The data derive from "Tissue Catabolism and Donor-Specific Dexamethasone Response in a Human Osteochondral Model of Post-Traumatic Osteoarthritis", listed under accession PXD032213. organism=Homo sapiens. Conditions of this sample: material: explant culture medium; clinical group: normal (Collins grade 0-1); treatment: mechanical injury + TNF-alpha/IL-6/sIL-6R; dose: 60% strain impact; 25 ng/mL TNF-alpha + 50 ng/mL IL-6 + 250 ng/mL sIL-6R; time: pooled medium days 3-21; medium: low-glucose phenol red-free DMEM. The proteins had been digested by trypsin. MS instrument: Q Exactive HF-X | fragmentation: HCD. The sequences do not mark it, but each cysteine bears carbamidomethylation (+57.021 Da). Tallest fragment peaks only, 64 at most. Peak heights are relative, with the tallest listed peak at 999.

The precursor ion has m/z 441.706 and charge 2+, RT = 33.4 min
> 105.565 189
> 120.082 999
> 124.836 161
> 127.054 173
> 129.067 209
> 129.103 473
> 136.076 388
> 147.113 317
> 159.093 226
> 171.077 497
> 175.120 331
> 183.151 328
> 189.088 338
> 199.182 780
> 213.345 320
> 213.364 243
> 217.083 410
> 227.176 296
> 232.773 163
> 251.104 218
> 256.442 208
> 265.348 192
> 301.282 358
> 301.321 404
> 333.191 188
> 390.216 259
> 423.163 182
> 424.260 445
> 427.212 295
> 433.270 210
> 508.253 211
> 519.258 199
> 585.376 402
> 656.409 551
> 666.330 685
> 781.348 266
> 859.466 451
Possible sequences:
#1 TDFEGWK (prob. 99%)
Modifications: none
Theoretical neutral mass: 881.3919 Da
Matched intensity: 35%
Bonds covered: 6 of 6
Neutral mass: 881.397 Da
Cleavage: one end was not made by the enzyme
Ion assignments: 120.082 = imm(F); 129.103 = y1-H2O; 147.113 = y1; 159.093 = imm(W); 189.088 = a2; 217.083 = b2; 333.191 = y2; 390.216 = y3; 519.258 = y4; 666.330 = y5; 781.348 = y6